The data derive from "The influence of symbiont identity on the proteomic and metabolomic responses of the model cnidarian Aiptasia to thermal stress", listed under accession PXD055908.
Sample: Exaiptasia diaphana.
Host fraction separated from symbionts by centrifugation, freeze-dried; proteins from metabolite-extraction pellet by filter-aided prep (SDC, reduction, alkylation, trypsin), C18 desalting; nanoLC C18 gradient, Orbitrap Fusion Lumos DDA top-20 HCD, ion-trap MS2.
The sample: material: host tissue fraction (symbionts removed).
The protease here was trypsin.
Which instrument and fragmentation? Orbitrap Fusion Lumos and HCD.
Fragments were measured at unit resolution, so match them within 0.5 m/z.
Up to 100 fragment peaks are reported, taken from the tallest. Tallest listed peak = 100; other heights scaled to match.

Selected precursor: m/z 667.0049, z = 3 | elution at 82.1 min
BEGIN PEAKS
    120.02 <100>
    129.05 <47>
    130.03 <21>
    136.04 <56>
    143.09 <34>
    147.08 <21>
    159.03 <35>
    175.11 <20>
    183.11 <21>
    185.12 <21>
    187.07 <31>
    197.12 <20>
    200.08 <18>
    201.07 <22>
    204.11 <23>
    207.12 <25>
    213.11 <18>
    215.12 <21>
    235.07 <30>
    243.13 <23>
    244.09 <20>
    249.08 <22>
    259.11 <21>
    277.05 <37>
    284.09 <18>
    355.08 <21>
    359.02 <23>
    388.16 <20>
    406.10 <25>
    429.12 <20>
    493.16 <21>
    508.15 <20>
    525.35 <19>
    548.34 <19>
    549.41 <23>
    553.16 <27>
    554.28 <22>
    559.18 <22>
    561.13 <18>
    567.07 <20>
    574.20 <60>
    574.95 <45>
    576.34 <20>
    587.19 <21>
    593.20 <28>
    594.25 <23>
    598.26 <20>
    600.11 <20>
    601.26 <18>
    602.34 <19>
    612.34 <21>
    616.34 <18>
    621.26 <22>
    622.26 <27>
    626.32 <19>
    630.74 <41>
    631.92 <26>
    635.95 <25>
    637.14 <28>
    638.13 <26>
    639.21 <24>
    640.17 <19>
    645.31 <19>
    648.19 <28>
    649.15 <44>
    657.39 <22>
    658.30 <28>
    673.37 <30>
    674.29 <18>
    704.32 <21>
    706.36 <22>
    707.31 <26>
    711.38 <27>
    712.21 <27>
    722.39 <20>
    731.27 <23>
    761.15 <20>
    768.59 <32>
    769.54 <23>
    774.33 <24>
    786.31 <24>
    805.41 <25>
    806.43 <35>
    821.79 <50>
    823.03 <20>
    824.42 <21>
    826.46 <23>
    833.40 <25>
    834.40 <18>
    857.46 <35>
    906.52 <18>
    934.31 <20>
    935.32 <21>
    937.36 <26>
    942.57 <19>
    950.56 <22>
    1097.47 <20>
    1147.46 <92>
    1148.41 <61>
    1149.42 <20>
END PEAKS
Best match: VSFEEFLPIYH[Carbamidomethyl]SAFQK
Reliability: 60%
Precursor neutral mass: 1997.993 Da
Peak identities: 147.08 -> y1, 493.16 -> y4, 774.33 -> y6, 937.36 -> y7, 1147.46 -> y9, 630.74 -> y10^2+, 704.32 -> y11^2+, 833.40 -> y13^2+, 950.56 -> y15^2+, 187.07 -> b2, 129.05 -> y1-18, 159.03 -> a2, 574.20 -> y9^2+ or b5-18, 120.02 -> F immonium, 136.04 -> Y immonium, 1148.41 -> y9 isotope